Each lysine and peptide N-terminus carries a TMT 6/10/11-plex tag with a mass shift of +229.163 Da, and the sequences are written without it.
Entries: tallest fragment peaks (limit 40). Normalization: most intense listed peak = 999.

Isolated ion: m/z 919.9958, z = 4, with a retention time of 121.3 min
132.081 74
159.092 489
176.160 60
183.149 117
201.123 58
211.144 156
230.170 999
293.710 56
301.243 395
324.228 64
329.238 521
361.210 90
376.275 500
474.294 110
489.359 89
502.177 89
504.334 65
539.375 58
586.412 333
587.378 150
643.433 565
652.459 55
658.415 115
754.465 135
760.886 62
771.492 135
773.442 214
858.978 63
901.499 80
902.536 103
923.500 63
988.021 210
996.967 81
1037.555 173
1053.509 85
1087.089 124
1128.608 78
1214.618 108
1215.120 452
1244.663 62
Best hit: MLLADQGQSWKEEVVTVDTWMQGPLK
Match probability: 99%
Modified residues: only the fixed ones | Theoretical neutral mass: 3675.9613 Da | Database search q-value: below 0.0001 | From protein: Glutathione S-transferase (LOC100053249, F6VSN2) | Taxon: Equus caballus | Neutral mass: 3675.954 Da
Matched peaks: 159.092 [imm W] | 183.149 [PL-28 internal] | 201.123 [VT internal] | 211.144 [PL internal] | 230.170 [cleaved tag] | 293.710 [y3^2] | 361.210 [b1] | 376.275 [y1] | 474.294 [b2] | 489.359 [y2] | 586.412 [y3] | 587.378 [b3] | 643.433 [y4] | 658.415 [b4] | 754.465 [y5-17] | 771.492 [y5] | 773.442 [b5] | 858.978 [b11^2] | 901.499 [b6] | 902.536 [y6] | 923.500 [b12^2] | 988.021 [b13^2] | 1037.555 [b14^2] | 1087.089 [b15^2] | 1128.608 [b16-18^2] | 1244.663 [b18^2]

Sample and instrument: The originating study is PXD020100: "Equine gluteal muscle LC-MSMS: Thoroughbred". Species sampled: Equus caballus. The sample: strain: Thoroughbred; material: gluteus medius muscle; mixed groups: 5 RER-susceptible and 5 control horses in one TMT11 multiplex. Digestion: trypsin. Spectra from Q Exactive HF.